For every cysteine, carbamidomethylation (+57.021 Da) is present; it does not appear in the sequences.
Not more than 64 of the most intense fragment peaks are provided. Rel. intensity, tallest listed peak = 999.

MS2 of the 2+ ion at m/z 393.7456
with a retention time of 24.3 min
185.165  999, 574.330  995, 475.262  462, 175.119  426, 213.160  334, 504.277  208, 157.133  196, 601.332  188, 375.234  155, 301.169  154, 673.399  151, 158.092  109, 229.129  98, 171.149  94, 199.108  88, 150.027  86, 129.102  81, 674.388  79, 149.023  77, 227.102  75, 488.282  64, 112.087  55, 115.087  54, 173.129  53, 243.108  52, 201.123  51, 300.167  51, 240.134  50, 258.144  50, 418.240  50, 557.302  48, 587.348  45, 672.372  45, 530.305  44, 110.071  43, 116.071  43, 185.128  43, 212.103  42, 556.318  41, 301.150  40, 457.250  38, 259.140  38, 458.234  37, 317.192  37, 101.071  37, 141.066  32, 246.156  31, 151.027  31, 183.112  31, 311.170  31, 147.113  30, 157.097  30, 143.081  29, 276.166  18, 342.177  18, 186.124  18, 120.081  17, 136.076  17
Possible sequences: {"IVVGTAAR": "99%"}
Modifications: none | Elemental formula: C34H63N11O10 | Mass error: +0.9 ppm | Share of listed intensity explained: 66% | Bond coverage: 7 of 7 | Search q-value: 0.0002 | Observed mass: 785.477 Da | Order taken from the database: none
Marked peaks: Imm-R-17 at 112.087, int. AA-28 at 115.087, int. VG-28 at 129.102, int. AA at 143.081, int. VG at 157.097, y1-17 at 158.092, y1 at 175.119, a2 at 185.165, b2 at 213.160, y2-17 at 229.129, int. VGT-18 at 240.134, y2 at 246.156, int. VGT at 258.144, y3-17 at 300.167, int. GTAA at 301.150, y3 at 317.192, y4 at 418.240, y5-18 at 457.250, y5-17 at 458.234, y5 at 475.262, y6-18 at 556.318, y6-17 at 557.302, y6 at 574.330, y7 at 673.399

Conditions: Organism of origin: Synechococcus elongatus PCC 7942 = FACHB-805. The sample: strain: PCC 7942; material: isolated thylakoid membranes; genotype: wild type; medium: BG11; treatment: growth light (40 µmol photons m-2 s-1); time: 14 days. Peptides were produced with trypsin as the protease. Analysis was carried out on Q Exactive.